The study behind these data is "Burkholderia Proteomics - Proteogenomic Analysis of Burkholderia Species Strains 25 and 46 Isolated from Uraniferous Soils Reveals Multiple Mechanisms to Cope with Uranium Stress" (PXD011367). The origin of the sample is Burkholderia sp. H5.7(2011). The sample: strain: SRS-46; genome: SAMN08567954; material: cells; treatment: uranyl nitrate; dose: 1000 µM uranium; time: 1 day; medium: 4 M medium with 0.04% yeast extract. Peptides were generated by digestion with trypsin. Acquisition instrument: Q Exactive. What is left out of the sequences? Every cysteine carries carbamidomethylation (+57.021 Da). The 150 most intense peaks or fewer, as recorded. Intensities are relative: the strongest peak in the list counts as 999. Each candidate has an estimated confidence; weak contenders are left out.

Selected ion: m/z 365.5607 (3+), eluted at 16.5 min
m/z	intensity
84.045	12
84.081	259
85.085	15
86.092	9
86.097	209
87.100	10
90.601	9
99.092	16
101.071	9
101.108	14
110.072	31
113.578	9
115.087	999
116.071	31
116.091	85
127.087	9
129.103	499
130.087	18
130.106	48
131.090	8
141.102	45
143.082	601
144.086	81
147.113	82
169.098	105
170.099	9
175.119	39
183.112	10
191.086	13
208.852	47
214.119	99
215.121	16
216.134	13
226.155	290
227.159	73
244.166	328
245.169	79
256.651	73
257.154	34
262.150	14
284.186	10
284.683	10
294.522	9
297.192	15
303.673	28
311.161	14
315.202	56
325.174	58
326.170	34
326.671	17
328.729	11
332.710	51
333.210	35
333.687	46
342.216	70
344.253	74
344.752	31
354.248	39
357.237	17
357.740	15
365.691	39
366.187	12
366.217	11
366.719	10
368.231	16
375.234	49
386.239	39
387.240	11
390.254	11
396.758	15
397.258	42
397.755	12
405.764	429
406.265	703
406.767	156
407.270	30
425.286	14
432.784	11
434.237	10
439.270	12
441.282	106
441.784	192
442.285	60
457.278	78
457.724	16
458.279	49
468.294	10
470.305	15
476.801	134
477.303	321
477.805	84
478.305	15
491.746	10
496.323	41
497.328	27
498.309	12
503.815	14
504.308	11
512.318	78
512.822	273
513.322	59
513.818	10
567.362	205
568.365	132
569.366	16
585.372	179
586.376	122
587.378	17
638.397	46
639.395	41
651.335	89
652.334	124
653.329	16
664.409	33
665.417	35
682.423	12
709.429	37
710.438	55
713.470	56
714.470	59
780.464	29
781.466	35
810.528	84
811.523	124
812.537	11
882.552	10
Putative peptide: AAAPAKKAAAPK
How sure: 95%
Modified residues: none
Elemental formula: C49H87N15O13
Monoisotopic mass: 1093.6608 Da
Precursor error: -0.5 ppm
Explained intensity: 53%
Bonds covered: 10 of 11
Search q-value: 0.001
Neutral mass: 1093.660 Da
Residues whose order the peaks leave open: P4-A5
What each peak is:
84.081	imm K-NH3
85.085	imm K-NH3 M+1
101.108	imm K
115.087	a2
116.091	a2 M+1
129.103	y1-H2O
130.087	y1-NH3
130.106	y1-H2O M+1
143.082	b2
144.086	b2 M+1
147.113	y1
214.119	b3
215.121	b3 M+1
226.155	y2-H2O
227.159	y2-H2O M+1
244.166	y2
245.169	y2 M+1
294.522	y9³⁺
297.192	y3-H2O
315.202	y3
342.216	internal KAAA
357.237	y7²⁺
357.740	y7²⁺ M+1
368.231	y4-H2O
386.239	y4
387.240	y4 M+1
425.286	internal PAKK
441.282	y9²⁺
457.278	y5
458.279	y5 M+1
476.801	y10²⁺
496.323	internal PAKKA
497.328	internal PAKKA M+1
512.318	y11²⁺
567.362	internal PAKKAA
568.365	internal PAKKAA M+1
569.366	internal PAKKAA M+2
585.372	y6
586.376	y6 M+1
587.378	y6 M+2
638.397	b7
709.429	b8
713.470	y7
780.464	b9